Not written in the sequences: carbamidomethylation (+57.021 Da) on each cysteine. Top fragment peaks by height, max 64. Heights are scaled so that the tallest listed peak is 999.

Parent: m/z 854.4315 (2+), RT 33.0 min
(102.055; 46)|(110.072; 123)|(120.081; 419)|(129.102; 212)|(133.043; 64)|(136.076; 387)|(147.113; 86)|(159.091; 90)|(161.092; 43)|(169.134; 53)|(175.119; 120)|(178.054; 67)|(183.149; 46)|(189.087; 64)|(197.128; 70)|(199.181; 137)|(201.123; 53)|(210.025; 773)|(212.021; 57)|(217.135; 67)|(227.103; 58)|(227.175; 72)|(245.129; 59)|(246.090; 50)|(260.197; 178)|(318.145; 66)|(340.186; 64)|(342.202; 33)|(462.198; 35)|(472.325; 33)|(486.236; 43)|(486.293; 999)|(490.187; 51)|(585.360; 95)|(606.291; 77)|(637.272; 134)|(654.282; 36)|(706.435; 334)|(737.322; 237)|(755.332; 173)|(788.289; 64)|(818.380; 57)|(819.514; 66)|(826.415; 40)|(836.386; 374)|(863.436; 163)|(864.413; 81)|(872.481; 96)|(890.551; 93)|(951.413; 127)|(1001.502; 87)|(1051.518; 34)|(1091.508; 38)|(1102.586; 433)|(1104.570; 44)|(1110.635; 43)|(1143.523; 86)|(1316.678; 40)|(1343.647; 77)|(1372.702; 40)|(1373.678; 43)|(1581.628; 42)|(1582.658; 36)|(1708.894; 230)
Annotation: y1 +K (147.113), y2 +L (260.197), y4 +PE (486.293), y5 +V (585.360), y7 +TW (872.481), y9 +TE (1102.586), y12 +GNV (1372.702), b2 +TS (189.087), b6 (606.291), b8 +TE (836.386), y1-H2O (129.102), b3-H2O (318.145), b5-NH3 (490.187), b8-H2O (818.380), a2 (161.092), int PEL (340.186), immonium E (102.055), immonium F (120.081), immonium W (159.091)
Rank 1: TSFGNVTETWVPELK (0.99)
Modified residues: none
Calculated mass: 1706.8516 Da
Explained intensity: 42%
Residues whose order the peaks leave open: T1-S2, G4-V6, T7-E8, T9-W10, P12-E13

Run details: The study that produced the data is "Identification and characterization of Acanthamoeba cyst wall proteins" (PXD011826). The sample was obtained from Acanthamoeba castellanii str. Neff. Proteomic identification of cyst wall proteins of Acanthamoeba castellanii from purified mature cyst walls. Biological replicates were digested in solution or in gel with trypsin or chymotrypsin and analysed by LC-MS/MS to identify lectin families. Sample details: strain: Neff; material: purified mature cyst walls. Enzyme: trypsin.